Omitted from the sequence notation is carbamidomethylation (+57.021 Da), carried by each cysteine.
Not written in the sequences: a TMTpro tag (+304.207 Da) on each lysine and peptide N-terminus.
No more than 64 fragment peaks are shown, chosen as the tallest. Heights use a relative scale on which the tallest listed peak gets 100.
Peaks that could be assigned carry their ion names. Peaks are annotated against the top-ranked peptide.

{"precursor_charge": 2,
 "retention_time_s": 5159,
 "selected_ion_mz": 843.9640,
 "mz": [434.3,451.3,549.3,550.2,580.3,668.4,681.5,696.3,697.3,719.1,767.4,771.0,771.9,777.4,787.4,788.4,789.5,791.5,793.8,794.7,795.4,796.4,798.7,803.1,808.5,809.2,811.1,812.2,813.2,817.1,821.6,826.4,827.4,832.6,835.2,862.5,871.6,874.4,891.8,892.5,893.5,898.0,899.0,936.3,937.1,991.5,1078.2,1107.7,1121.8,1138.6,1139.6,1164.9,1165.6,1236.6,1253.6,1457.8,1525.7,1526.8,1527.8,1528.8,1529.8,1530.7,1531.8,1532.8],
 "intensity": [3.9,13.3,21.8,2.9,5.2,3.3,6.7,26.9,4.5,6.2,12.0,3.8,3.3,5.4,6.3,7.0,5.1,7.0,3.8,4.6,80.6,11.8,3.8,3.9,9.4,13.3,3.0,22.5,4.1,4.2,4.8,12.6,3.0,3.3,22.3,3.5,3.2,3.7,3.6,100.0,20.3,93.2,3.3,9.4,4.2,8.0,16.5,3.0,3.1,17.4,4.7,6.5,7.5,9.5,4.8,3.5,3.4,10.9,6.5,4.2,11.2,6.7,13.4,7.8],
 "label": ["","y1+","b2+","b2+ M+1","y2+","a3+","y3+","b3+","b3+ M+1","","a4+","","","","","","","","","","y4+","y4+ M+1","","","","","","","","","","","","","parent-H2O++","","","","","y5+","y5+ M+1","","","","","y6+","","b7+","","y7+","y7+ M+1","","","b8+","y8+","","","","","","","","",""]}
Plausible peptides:
  EDFVPNTEK - very strong
Mods: only the fixed ones
Mass error: +0.8 ppm
Explained intensity: 51%
Backbone bonds with an ion: 8 of 8
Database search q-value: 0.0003
Protein match: Small integral membrane protein 26 (SMIM26, A0A096LP01)
Protein positions: 71-79
Neutral mass: 1685.913 Da
Order taken from the database: none

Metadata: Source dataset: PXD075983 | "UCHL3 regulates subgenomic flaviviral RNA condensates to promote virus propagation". This one is from Homo sapiens. Sample conditions: strain: HEK293; material: streptavidin pulldown of cell lysate; extract: biotinylated proteins (BASU proximity labelling, streptavidin enrichment); mixed conditions: ZIKV sfRNA-BoxB or control RNA motif, Zika virus or mock infection. The proteins were cleaved with trypsin. Acquisition details: instrument Q Exactive HF, fragmentation CID. Fragment m/z values are accurate only to about 0.5.